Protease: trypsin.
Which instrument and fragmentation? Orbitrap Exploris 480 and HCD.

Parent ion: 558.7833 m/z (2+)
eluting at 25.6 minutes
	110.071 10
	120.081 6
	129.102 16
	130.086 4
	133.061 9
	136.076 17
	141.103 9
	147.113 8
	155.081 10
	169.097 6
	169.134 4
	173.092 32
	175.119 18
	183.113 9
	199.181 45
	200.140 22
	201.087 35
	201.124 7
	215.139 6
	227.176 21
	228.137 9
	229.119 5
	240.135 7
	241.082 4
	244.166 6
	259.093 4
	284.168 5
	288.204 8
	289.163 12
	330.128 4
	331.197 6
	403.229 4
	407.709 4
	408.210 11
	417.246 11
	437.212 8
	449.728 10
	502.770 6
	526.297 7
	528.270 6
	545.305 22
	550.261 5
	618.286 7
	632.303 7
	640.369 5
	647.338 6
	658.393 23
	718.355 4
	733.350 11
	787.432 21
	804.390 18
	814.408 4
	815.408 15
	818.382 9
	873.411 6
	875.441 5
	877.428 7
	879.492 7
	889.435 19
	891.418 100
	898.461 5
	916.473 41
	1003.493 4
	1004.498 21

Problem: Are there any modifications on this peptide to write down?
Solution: None to report.

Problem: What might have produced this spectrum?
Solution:
1. AEEELQELR (firm)

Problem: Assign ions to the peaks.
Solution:
175.12 y1 +R
288.20 y2 +L
417.25 y3 +E
545.31 y4 +Q
658.39 y5 +L
787.43 y6 +E
916.47 y7 +E
201.09 b2 +AE
330.13 b3 +E
898.46 y7-H2O
173.09 a2
550.26 prec-NH3 2+

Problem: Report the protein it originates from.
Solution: Filamin-A-interacting protein 1 (Filip1, Q9CS72), residues 355 to 363.

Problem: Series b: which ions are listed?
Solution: b2 and b3.

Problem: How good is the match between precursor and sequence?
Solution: The computed m/z is 558.7802; the error is therefore +5.5 ppm.

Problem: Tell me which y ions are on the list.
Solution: y1, y2, y3, y4, y5, y6 and y7.